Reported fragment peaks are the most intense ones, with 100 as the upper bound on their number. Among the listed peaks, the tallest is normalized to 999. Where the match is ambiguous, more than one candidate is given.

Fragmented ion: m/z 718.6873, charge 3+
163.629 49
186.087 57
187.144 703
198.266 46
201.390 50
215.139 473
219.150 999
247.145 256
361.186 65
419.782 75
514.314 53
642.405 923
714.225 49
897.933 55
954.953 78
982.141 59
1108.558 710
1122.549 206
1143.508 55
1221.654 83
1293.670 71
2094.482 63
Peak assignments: 186.087 (int. NA) | 219.150 (a2) | 247.145 (b2) | 361.186 (b3) | 642.405 (y5) | 1122.549 (y9)
Leading candidate: FVNATDVDGIYDSDPRKNK, probability 60%; or other, probability 40%
Precursor neutral mass: 2153.040 Da

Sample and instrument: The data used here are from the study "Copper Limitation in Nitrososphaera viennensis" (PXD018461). Material from Nitrososphaera viennensis EN76 was analysed. Conditions of this sample: strain: EN76; material: cells; treatment: copper limitation (TETA chelator); time: 13 days; extract: TRIzol protein extract. Enzyme: trypsin. The mass spectrometer used for acquisition was Q Exactive Plus. Where isotope peaks gave a fragment's charge, it was converted to its singly charged m/z.